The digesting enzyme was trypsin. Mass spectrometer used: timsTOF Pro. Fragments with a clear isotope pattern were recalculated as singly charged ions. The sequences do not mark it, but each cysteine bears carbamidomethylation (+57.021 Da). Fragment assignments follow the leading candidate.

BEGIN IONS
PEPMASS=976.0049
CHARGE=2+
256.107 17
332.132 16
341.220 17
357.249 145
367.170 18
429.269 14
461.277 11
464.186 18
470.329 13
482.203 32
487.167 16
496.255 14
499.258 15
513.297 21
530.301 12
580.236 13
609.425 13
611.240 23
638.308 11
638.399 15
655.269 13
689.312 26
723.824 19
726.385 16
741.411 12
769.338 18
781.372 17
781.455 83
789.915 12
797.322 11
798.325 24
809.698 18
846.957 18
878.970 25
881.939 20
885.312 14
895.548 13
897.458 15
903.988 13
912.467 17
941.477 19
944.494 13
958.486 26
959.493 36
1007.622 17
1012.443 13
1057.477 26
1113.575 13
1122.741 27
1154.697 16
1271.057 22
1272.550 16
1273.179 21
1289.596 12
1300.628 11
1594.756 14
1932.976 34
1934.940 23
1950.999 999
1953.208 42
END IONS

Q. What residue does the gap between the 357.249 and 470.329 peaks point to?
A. A gap of 113.080 fits leucine or isoleucine (L/I), residue mass 113.084.

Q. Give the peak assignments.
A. {"y3": 357.25, "b4": 367.17, "b5-H2O": 464.19, "y4": 470.33, "b5": 482.20, "b6": 611.24, "y7": 781.46, "b7": 797.32, "y15(2+)": 878.97, "y9": 1007.62, "b9": 1057.48, "y10": 1154.70, "b14": 1594.76, "p": 1951.00}

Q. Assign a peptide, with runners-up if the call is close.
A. GHATDEWFLLSSHIPLK
Probability correct: 99%

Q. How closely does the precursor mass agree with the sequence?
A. Calculated m/z: 976.0072; error: -2.4 ppm.